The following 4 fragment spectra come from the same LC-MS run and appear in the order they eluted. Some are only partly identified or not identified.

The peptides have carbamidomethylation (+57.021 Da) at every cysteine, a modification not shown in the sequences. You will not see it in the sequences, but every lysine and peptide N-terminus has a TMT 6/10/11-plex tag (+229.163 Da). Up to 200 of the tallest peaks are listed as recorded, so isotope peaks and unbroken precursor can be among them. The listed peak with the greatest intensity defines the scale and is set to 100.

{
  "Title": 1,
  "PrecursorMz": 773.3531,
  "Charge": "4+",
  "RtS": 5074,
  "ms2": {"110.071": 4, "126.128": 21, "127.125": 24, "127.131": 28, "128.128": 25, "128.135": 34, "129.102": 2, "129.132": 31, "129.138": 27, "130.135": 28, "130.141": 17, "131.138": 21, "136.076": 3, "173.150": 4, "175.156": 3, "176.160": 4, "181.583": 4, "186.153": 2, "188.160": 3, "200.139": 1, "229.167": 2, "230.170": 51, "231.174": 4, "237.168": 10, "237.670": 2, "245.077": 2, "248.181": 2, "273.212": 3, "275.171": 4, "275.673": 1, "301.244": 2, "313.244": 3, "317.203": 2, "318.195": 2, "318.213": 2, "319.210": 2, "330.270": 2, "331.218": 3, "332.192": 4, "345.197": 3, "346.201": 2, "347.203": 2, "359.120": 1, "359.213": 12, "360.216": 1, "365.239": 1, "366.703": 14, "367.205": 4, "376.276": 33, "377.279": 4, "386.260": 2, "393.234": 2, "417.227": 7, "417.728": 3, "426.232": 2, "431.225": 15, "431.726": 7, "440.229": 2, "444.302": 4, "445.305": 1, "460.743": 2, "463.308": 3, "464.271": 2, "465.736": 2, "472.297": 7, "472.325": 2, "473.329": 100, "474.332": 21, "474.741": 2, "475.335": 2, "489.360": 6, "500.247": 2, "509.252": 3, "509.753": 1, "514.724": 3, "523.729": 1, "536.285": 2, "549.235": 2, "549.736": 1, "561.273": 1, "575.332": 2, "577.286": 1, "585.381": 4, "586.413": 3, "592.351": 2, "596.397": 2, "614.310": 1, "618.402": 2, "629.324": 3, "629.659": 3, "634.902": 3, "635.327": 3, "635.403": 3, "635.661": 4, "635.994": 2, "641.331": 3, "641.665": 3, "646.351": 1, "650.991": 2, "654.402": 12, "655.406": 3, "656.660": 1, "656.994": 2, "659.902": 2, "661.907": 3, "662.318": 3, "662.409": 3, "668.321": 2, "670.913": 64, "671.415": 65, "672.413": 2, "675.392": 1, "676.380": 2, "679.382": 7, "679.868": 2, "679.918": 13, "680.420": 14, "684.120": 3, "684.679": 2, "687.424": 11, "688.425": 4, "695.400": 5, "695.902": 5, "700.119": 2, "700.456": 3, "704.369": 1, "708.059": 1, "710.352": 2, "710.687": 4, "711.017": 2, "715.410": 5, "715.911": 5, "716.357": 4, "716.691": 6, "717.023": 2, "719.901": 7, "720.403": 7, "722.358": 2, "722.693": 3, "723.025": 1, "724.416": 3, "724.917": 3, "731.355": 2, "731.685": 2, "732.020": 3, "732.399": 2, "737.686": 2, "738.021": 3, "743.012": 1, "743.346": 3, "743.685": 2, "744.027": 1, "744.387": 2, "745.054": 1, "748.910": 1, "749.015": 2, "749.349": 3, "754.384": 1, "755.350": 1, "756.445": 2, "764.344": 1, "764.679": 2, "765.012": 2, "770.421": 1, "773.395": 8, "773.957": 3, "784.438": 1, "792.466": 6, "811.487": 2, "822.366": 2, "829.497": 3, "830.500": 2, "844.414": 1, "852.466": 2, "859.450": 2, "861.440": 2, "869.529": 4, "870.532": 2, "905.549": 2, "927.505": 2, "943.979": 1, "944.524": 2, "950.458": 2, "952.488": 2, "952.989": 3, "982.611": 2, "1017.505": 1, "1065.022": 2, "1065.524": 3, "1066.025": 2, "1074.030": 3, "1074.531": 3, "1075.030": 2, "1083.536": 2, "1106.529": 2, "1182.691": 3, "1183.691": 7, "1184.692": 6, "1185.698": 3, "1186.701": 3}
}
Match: YRNS[Phospho]ES[Phospho]SYKS[Phospho]M[Oxidation]VDENIPK 0.35; alternatively YRNS[Phospho]ES[Phospho]S[Phospho]YKSM[Oxidation]VDENIPK 0.30; alternatively YRNS[Phospho]ES[Phospho]SY[Phospho]KSM[Oxidation]VDENIPK 0.20
Protein match: Uncharacterized protein (PF3D7_1336200, Q8IDW9); Position in protein: 195-212; Protein's organism: Plasmodium falciparum
Fragment ions (first sequence): 126.128 is reporter, 127.125 is reporter, 127.131 is reporter, 128.128 is reporter, 128.135 is reporter, 129.132 is reporter, 129.138 is reporter, 130.135 is reporter, 130.141 is reporter, 131.138 is reporter, 136.076 is imm(Y), 230.170 is whole tag, 231.174 is whole tag iso1, 237.168 is y2(2+), 237.670 is y2(2+) iso1, 275.171 is b2(2+), 275.673 is b2(2+) iso1, 332.192 is b3(2+), 359.120 is internal DEN, 365.239 is a1, 366.703 is b4-H3PO4(2+), 367.205 is b4-H3PO4(2+) iso1, 376.276 is y1, 377.279 is y1 iso1, 393.234 is b1, 431.225 is b5-H3PO4(2+), 431.726 is b5-H3PO4(2+) iso1, 473.329 is y2, 474.332 is y2 iso1, 475.335 is y2 iso2, 514.724 is b6-H3PO4(2+), 586.413 is y3, 646.351 is b3-NH3, 732.399 is b4-H3PO4, 811.487 is y5-H2O, 829.497 is y5, 830.500 is y5 iso1, 861.440 is b5-H3PO4, 927.505 is y6-NH3, 944.524 is y6, 1017.505 is y13-H3PO4(2+)

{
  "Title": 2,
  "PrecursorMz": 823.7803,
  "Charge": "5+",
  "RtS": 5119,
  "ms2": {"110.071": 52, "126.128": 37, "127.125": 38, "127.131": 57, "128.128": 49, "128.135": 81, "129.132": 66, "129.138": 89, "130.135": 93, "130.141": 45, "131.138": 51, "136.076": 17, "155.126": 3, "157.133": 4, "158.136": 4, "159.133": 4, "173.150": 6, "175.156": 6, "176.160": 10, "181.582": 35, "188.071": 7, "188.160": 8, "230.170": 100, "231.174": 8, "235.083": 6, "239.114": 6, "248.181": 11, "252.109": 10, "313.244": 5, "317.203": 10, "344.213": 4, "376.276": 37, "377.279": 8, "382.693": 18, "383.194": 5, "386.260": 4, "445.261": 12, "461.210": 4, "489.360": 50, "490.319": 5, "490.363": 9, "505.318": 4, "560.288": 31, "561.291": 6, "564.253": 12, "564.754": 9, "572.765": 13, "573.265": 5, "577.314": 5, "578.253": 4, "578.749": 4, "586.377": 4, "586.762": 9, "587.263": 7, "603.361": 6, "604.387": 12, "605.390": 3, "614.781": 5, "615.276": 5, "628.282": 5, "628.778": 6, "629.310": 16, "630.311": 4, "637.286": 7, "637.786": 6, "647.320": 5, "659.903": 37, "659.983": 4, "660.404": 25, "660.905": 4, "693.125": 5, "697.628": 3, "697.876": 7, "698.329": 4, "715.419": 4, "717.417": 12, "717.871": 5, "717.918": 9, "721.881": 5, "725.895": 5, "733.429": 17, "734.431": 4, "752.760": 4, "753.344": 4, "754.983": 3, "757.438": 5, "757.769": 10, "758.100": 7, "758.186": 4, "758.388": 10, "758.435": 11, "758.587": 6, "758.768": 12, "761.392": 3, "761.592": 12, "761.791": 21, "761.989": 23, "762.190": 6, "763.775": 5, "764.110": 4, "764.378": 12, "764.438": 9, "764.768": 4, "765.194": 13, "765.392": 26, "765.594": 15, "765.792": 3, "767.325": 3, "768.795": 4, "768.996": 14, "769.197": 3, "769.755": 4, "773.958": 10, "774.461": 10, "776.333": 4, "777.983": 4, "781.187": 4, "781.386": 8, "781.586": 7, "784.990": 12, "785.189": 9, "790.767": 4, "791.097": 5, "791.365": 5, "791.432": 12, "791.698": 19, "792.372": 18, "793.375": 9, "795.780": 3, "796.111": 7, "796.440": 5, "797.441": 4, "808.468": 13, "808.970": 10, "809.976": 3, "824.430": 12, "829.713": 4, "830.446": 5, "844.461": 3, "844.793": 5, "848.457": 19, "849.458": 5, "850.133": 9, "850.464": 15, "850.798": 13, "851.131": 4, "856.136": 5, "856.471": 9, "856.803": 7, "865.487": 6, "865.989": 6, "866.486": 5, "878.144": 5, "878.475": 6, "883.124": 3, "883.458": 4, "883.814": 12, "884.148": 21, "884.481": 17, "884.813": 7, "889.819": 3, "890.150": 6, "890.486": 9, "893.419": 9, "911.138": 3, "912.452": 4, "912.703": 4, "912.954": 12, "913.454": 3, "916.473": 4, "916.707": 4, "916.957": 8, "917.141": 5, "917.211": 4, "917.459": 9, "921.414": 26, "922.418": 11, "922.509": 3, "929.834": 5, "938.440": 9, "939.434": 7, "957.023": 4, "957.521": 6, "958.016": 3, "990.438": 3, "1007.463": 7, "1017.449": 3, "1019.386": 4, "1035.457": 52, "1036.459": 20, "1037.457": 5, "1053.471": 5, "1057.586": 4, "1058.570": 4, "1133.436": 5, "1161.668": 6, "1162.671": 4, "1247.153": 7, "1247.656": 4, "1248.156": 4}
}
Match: SQDS[Phospho]YENHTYDKS[Phospho]NNS[Phospho]IDLKDEDIK 0.50; alternatively SQDS[Phospho]YENHTY[Phospho]DKSNNS[Phospho]IDLKDEDIK 0.40; alternatively SQDS[Phospho]YENHTY[Phospho]DKS[Phospho]NNSIDLKDEDIK 0.05
Protein match: Regulator of chromosome condensation, putative (PF3D7_0711500, C0H4M6); Position in protein: 175-199; Protein's organism: Plasmodium falciparum
Fragment ions (first sequence): 110.071 is imm(H), 126.128 is reporter, 127.125 is reporter, 127.131 is reporter, 128.128 is reporter, 128.135 is reporter, 129.132 is reporter, 129.138 is reporter, 130.135 is reporter, 130.141 is reporter, 131.138 is reporter, 136.076 is imm(Y), 230.170 is whole tag, 231.174 is whole tag iso1, 317.203 is b1, 376.276 is y1, 377.279 is y1 iso1, 445.261 is b2, 489.360 is y2, 490.363 is y2 iso1, 560.288 is b3, 561.291 is b3 iso1, 586.377 is y3-H2O, 586.762 is b8-H3PO4(2+), 587.263 is b8-H3PO4(2+) iso1, 603.361 is y6(2+), 604.387 is y3, 605.390 is y3 iso1, 629.310 is b4-H3PO4, 630.311 is b4-H3PO4 iso1, 637.286 is b9-H3PO4(2+), 637.786 is b9-H3PO4(2+) iso1, 659.903 is y7(2+), 660.404 is y7(2+) iso1, 660.905 is y7(2+) iso2, 715.419 is y4-H2O, 717.417 is y8(2+), 717.918 is y8(2+) iso1, 733.429 is y4, 734.431 is y4 iso1, 773.958 is y9(2+), 774.461 is y9(2+) iso1, 776.333 is b11-H3PO4(2+), 792.372 is b5-H3PO4, 793.375 is b5-H3PO4 iso1, 808.468 is y10-H3PO4(2+), 808.970 is y10-H3PO4(2+) iso1, 830.446 is y5-H2O, 848.457 is y5, 849.458 is y5 iso1, 865.487 is y11-H3PO4(2+), 865.989 is y11-H3PO4(2+) iso1, 866.486 is y11-H3PO4(2+) iso2, 921.414 is b6-H3PO4, 922.418 is b6-H3PO4 iso1, 922.509 is y12-H3PO4(2+), 1019.386 is b6, 1035.457 is b7-H3PO4, 1036.459 is b7-H3PO4 iso1, 1037.457 is b7-H3PO4 iso2, 1133.436 is b7

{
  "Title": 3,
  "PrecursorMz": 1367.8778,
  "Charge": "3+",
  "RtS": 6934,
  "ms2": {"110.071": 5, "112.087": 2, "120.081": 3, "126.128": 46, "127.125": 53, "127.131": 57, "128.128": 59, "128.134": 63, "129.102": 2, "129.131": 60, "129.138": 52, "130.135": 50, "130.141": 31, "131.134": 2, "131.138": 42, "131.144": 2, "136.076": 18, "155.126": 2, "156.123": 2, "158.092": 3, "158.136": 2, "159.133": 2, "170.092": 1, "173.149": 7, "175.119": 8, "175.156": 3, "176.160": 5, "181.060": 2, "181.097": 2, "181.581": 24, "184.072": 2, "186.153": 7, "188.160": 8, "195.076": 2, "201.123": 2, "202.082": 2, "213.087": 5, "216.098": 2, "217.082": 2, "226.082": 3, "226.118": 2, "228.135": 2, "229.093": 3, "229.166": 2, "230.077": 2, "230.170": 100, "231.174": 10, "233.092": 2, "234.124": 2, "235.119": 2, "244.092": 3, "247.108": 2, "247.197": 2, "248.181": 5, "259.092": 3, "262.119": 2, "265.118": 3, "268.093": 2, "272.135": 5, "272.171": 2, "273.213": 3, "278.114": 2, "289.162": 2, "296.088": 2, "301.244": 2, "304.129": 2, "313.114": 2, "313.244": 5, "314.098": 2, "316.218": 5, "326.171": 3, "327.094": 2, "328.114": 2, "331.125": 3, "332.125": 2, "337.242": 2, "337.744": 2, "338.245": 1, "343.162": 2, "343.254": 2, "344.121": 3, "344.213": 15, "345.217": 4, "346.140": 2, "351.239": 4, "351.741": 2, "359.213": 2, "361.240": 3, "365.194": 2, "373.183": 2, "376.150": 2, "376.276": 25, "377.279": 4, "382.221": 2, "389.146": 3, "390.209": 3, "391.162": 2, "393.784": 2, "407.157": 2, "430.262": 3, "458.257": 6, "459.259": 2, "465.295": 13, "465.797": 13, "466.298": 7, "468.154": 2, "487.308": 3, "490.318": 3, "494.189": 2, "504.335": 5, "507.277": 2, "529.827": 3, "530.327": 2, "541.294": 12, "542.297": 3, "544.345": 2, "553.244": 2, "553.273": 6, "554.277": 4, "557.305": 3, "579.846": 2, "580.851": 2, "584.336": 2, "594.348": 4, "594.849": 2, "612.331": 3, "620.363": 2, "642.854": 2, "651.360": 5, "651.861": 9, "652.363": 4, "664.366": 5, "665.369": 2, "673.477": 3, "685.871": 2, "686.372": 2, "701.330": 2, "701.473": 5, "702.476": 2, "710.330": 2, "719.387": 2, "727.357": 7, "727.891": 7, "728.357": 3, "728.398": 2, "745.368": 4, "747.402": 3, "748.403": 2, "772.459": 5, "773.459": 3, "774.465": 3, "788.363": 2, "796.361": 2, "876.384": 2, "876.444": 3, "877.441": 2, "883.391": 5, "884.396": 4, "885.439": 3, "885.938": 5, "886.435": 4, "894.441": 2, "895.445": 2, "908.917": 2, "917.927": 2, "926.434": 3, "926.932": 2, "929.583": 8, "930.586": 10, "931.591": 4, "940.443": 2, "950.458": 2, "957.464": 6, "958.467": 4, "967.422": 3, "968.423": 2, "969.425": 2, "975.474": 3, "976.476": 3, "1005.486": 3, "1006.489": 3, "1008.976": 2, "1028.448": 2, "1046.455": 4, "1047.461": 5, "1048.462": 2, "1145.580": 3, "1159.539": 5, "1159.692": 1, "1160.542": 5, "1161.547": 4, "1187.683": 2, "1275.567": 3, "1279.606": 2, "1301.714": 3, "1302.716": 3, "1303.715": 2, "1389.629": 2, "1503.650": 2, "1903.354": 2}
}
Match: NKIDQEDS[Phospho]TMS[Phospho]DEY[Phospho]NMNNDLYSNEYTNR 0.30; alternatively NKIDQEDST[Phospho]MS[Phospho]DEY[Phospho]NMNNDLYSNEYTNR 0.20; alternatively NKIDQEDS[Phospho]T[Phospho]MSDEY[Phospho]NMNNDLYSNEYTNR 0.15; alternatively NKIDQEDS[Phospho]T[Phospho]MS[Phospho]DEYNMNNDLYSNEYTNR 0.15
Protein match: Uncharacterized protein (PF3D7_1241200, Q8I517); Position in protein: 855-882; Protein's organism: Plasmodium falciparum
Fragment ions (first sequence): 112.087 is imm(R-NH3), 126.128 is reporter, 127.125 is reporter, 127.131 is reporter, 128.128 is reporter, 128.134 is reporter, 129.131 is reporter, 129.138 is reporter, 130.135 is reporter, 130.141 is reporter, 131.134 is reporter, 131.138 is reporter, 131.144 is reporter, 136.076 is imm(Y), 158.092 is y1-NH3, 175.119 is y1, 230.170 is whole tag, 231.174 is whole tag iso1, 272.135 is y2-NH3, 289.162 is y2, 313.114 is internal SNE-H2O, 316.218 is a1, 331.125 is internal SNE, 343.162 is internal NDL, 344.121 is internal NND, 344.213 is b1, 345.217 is b1 iso1, 351.239 is b2(2+), 351.741 is b2(2+) iso1, 373.183 is y3-NH3, 389.146 is internal NEY-H2O, 390.209 is y3, 407.157 is internal NEY, 465.295 is b4(2+), 465.797 is b4(2+) iso1, 466.298 is b4(2+) iso2, 494.189 is internal YSNE, 553.273 is y4, 554.277 is y4 iso1, 651.360 is b7(2+), 673.477 is a2, 685.871 is b8-H3PO4(2+), 686.372 is b8-H3PO4(2+) iso1, 701.473 is b2, 702.476 is b2 iso1, 796.361 is y6, 883.391 is y7, 884.396 is y7 iso1, 929.583 is b4, 1028.448 is y8-H2O, 1046.455 is y8, 1047.461 is y8 iso1, 1048.462 is y8 iso2, 1159.539 is y9, 1160.542 is y9 iso1, 1161.547 is y9 iso2, 1301.714 is b7, 1302.716 is b7 iso1, 1303.715 is b7 iso2

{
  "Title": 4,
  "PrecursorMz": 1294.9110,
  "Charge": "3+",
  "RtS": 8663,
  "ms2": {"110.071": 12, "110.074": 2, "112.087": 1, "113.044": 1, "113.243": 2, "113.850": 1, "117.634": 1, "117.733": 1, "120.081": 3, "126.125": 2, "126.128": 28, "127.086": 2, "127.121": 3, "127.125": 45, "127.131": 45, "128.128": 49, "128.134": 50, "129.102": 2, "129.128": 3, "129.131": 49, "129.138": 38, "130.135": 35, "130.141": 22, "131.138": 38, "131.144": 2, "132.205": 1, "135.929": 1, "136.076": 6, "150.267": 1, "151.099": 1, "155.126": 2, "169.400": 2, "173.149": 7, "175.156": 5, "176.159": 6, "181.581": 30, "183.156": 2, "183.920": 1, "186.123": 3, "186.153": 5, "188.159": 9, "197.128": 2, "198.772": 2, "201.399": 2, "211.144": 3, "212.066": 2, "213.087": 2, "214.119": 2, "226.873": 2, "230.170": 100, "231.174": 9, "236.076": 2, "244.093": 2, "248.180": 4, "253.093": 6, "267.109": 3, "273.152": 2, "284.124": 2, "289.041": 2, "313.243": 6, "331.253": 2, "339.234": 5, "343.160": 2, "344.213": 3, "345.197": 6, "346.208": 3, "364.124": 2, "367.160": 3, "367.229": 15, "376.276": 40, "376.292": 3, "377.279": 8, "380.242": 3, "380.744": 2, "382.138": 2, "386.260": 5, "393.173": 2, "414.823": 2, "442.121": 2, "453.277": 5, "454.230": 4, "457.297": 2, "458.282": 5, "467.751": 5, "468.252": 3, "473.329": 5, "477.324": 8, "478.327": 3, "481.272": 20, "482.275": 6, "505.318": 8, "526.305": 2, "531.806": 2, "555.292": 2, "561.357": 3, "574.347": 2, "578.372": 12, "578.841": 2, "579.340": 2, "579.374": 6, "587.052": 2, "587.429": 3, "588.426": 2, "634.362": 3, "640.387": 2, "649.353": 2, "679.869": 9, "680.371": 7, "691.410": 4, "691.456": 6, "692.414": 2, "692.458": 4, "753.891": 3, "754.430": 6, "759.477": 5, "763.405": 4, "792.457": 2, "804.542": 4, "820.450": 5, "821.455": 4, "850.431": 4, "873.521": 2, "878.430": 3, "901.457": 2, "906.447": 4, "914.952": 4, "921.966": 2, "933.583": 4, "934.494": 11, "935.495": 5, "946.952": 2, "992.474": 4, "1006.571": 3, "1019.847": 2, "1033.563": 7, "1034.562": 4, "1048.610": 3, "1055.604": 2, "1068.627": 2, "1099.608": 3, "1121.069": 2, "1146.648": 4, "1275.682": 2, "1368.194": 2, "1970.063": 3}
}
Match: HNPLENVIEHDS[Phospho]DS[Phospho]TTFLS[Phospho]NDDEIITTK 0.15; alternatively HNPLENVIEHDSDS[Phospho]TT[Phospho]FLS[Phospho]NDDEIITTK 0.10; alternatively HNPLENVIEHDS[Phospho]DSTT[Phospho]FLS[Phospho]NDDEIITTK 0.10; alternatively HNPLENVIEHDS[Phospho]DST[Phospho]TFLS[Phospho]NDDEIITTK 0.10
Fragment ions (first sequence): 110.071 is imm(H), 120.081 is imm(F), 126.125 is reporter, 126.128 is reporter, 127.121 is reporter, 127.125 is reporter, 127.131 is reporter, 128.128 is reporter, 128.134 is reporter, 129.128 is reporter, 129.131 is reporter, 129.138 is reporter, 130.135 is reporter, 130.141 is reporter, 131.138 is reporter, 131.144 is reporter, 230.170 is whole tag, 231.174 is whole tag iso1, 339.234 is a1, 343.160 is internal ENV, 346.208 is b4(2+), 364.124 is internal EHD-H2O, 367.229 is b1, 376.276 is y1, 377.279 is y1 iso1, 382.138 is internal EHD, 453.277 is a2, 454.230 is internal NPLE, 467.751 is b6(2+), 468.252 is b6(2+) iso1, 477.324 is y2, 478.327 is y2 iso1, 481.272 is b2, 482.275 is b2 iso1, 578.372 is y3, 579.374 is y3 iso1, 691.410 is b4, 691.456 is y4, 692.414 is b4 iso1, 692.458 is y4 iso1, 792.457 is a5, 804.542 is y5, 820.450 is b5, 821.455 is b5 iso1, 933.583 is y6, 934.494 is b6, 935.495 is b6 iso1, 1033.563 is b7, 1034.562 is b7 iso1, 1048.610 is y7, 1146.648 is b8, 1275.682 is b9

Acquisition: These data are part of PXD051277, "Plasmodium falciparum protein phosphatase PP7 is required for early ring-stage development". The sample was sourced from Plasmodium falciparum 3D7. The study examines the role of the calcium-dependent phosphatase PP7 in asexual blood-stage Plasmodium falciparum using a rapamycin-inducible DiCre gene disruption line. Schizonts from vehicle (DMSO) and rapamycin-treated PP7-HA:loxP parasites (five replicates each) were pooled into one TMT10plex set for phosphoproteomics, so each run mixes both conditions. The sample was digested using trypsin. The peptide ions were fragmented by HCD; the mass spectrometer was Orbitrap Eclipse.